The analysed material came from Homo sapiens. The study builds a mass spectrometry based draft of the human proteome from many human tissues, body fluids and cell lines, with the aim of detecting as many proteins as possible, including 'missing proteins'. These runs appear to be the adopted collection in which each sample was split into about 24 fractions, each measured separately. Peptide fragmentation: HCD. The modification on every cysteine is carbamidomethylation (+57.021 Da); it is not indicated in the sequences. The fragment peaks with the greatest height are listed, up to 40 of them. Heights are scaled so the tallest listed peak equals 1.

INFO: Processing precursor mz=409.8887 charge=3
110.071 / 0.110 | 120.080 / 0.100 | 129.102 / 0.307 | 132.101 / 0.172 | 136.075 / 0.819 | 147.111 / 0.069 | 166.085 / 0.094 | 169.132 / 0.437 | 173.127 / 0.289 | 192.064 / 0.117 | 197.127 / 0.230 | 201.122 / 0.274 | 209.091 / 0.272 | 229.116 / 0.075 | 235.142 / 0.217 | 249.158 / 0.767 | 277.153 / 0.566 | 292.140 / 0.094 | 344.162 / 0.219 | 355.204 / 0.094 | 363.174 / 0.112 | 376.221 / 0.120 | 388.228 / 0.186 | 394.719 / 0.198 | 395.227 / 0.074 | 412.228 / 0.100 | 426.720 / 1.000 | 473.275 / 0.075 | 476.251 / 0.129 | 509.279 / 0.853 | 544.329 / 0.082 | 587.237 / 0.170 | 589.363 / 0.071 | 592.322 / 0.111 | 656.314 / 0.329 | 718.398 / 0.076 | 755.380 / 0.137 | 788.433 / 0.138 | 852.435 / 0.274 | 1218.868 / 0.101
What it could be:
1) LYVPVM[+15.9949]PGHAK, near certain
PTMs: oxidation on M6; Formula: C57H90N14O14S; Source protein: Ubiquitin-like modifier-activating enzyme 6 (UBA6, A0AVT1); Position in protein: 993-1003; Measured neutral mass: 1226.644 Da; Order not shown by the fragments: L1-Y2, H9-A10
Annotation:
y1 147.111
y3 355.204
y4 412.228
y5 509.279
y6 656.314
y7 755.380
y8 852.435
y8 2+ 426.720
y9 2+ 476.251
b2 277.153
b3 376.221
b4 473.275
y1-H2O 129.102
y2-NH3 201.122
y8-CH4SO 788.433
y8-CH4SO 2+ 394.719
a2 249.158
int VP-CO 169.132
int VP 197.127
int PGH 292.140
int PVM[+15.9949] 344.162
int PGHA 363.174
imm(H) 110.071
imm(Y) 136.075